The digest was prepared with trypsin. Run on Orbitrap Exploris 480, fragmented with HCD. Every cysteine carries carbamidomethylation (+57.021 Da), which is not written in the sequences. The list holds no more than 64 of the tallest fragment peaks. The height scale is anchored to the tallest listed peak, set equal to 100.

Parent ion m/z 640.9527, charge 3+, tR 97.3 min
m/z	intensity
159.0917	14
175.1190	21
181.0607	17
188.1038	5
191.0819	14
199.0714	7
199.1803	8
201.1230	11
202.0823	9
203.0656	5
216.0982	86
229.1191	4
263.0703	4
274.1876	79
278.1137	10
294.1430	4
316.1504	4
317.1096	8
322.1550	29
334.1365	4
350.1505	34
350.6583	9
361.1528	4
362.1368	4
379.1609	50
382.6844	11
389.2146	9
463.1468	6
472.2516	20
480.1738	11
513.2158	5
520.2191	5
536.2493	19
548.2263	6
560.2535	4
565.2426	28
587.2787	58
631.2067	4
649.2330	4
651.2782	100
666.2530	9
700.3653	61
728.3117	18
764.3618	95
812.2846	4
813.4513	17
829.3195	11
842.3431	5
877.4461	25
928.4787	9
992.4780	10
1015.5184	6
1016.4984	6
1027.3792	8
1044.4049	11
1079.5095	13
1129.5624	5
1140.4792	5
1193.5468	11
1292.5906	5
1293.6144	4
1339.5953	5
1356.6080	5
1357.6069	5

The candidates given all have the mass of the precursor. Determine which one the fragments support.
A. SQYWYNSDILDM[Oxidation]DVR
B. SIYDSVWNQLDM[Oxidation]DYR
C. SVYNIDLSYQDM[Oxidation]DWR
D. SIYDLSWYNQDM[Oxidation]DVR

SQYWYNSDILDM[Oxidation]DVR, labeled A. b and y ions that find a matching peak: 18 for A, 2 for B, 1 for C and 6 for D.

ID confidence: 99%
Fragment assignments:
- imm W, 159.09
- y1, 175.12
- a2, 188.10
- b2-NH3, 199.07
- int. DI-CO, 201.12
- int. NS, 202.08
- int. SD, 203.07
- b2, 216.10
- int. DI, 229.12
- int. DM[Oxidation], 263.07
- y2, 274.19
- int. YN, 278.11
- int. SDI, 316.15
- int. NSD, 317.11
- int. YW-CO, 322.16
- int. YW, 350.15
- b3-H2O, 361.15
- b3-NH3, 362.14
- b3, 379.16
- y6++, 382.68
- y3, 389.21
- y4-CH4SO, 472.25
- int. YNSD, 480.17
- int. YWY, 513.22
- y4, 536.25
- b4, 565.24
- y5-CH4SO, 587.28
- y5, 651.28
- y6-CH4SO, 700.37
- b5, 728.31
- y6, 764.36
- y7-CH4SO, 813.45
- b6, 842.34
- y7, 877.45
- y8-CH4SO, 928.48
- y8, 992.48
- b8-NH3, 1027.38
- b8, 1044.40
- y9, 1079.51
- y10, 1193.55
- y11-NH3, 1339.60
- y11, 1356.61
- y11 M+1, 1357.61